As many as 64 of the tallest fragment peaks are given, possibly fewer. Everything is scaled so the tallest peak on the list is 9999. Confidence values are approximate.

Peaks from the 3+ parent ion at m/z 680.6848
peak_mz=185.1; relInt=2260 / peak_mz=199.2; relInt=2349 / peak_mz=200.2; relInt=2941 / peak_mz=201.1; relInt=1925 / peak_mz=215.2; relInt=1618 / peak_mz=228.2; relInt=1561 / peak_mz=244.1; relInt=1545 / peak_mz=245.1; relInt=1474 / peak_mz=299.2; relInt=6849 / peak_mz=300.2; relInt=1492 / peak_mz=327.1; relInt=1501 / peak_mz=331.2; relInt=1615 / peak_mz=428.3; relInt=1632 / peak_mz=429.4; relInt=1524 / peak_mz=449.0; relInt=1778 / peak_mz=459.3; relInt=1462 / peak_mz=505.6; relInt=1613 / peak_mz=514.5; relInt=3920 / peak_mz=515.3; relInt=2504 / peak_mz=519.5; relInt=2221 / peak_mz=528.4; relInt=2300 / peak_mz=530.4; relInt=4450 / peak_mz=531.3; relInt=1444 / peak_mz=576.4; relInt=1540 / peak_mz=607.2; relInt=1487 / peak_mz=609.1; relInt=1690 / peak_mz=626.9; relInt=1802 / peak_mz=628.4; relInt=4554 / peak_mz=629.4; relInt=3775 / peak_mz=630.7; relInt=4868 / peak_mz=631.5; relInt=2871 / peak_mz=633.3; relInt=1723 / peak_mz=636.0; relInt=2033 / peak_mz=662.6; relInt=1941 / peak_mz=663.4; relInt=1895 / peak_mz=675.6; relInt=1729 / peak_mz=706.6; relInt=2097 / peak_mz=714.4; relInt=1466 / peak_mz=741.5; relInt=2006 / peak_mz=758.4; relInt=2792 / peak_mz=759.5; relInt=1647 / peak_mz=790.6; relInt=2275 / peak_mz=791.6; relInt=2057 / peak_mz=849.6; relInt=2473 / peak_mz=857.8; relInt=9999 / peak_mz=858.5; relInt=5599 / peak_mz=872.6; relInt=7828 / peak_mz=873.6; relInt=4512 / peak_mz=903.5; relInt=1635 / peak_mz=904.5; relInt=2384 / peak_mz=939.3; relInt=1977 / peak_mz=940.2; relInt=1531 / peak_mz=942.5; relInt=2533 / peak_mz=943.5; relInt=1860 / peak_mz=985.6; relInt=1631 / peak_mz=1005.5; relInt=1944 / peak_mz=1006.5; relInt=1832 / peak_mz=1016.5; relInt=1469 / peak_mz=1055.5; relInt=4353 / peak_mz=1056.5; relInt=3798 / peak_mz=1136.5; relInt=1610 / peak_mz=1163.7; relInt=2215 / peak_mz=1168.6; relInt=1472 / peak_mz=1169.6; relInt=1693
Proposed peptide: YYTDRENLLNEVAQALK
Assignment confidence: very strong, 99%
PTMs: none
Chemical formula: C90H142N24O30
Precursor error: +0.1 ppm
Intensity explained: 43%
Bonds covered: 10 of 16
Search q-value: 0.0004
Protein match: Alanine--tRNA ligase (alaS, B8I408)
Residues: 708-724
Protein's organism: Ruminiclostridium cellulolyticum
Order not fixed by the main ion series: T3-N7, A15-K17
Fragment assignments:
  331.2 y3
  459.3 y4
  530.4 y5
  629.4 y6
  758.4 y7
  872.6 y8
  985.6 y9
  857.8 y15++
  939.3 y16++
  327.1 b2
  942.5 b7
  1055.5 b8
  528.4 b8++
  1168.6 b9
  706.6 b11++
  741.5 y7-NH3
  519.5 b8-H2O++
  299.2 a2
  531.3 y5 iso1
  759.5 y7 iso1
  873.6 y8 iso1
  943.5 b7 iso1

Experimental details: Sample details: organism: Ruminiclostridium cellulolyticum + Desulfovibrio vulgaris + Methanospirillum hungatei + Methanosaeta concilii; strain: H10 + Hildenborough + JF-1 + GP6; material: cells (quad-culture cell pellet); medium: modified VM medium with 10 g/L cellulose. The enzyme used for digestion was trypsin. For these measurements the instrument was LTQ Orbitrap Elite and fragmentation was done by HCD. Expect fragment mass errors of up to 0.5 m/z.